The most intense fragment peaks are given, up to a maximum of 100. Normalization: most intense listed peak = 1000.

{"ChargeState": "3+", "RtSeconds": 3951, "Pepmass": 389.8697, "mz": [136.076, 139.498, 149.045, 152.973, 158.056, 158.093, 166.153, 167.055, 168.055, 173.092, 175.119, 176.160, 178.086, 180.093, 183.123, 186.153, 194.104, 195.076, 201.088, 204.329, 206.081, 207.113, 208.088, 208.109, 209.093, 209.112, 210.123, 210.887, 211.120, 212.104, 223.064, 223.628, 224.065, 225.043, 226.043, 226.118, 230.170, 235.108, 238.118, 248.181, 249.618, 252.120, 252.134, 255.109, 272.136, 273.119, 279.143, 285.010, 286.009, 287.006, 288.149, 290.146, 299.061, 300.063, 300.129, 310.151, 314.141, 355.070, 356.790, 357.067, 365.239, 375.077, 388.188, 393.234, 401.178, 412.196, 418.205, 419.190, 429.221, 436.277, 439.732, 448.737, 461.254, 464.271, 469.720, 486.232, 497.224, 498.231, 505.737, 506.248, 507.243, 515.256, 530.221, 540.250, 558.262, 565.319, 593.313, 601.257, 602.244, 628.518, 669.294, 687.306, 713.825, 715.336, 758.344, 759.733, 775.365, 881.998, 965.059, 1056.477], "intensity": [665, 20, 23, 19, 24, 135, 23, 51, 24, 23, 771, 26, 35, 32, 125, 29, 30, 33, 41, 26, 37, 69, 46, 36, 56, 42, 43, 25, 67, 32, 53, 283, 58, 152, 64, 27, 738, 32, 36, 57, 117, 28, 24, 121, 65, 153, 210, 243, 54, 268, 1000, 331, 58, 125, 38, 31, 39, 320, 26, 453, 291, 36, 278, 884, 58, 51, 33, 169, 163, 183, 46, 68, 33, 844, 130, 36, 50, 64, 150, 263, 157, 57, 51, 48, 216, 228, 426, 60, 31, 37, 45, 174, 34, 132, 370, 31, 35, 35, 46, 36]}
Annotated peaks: y1 +R = 175.119; y2 +D = 290.146; y3^2 +R = 223.628; y4^2 +E = 288.149; y6 +AE = 775.365; y6^2 = 388.188; b1 +[+229.1629]-Y = 393.234; b2 +A = 464.271; b3 +E = 593.313; b5^2 +ER = 439.732; y1-NH3 = 158.093; y2-H2O = 272.136; y2-NH3 = 273.119; y3-NH3 = 429.221; y4-NH3 = 558.262; y4-H2O^2 = 279.143; y5-NH3 = 687.306; y6-NH3 = 758.344; a1 = 365.239; a2 = 436.277; a3 = 565.319; internal AE-CO = 173.092; internal AE = 201.088; internal ERD = 401.178; internal AEER = 486.232; internal EERD = 530.221; imm. Y = 136.076; intact tag = 230.170
Sequences that fit:
  [+229.1629]-YAEERDR, probability 98%
Mods: a TMT 6/10/11-plex tag on the N-terminus
Chemical formula: C46[13C]4H79N14[15N]O17
Calculated mass: 1166.5883 Da
Precursor mass error: -0.9 ppm
Matched intensity: 63%
Backbone bonds with an ion: 6 of 6
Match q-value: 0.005
Neutral mass: 1166.587 Da

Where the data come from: Organism: Homo sapiens. Sample details: material: lung tissue; clinical group: never-smoker lung adenocarcinoma without EGFR or ALK alteration; extract: tryptic peptides, high-pH reversed-phase fraction, global proteome; fraction: 9. Proteolysis: trypsin. Data were collected with HCD fragmentation on Q Exactive.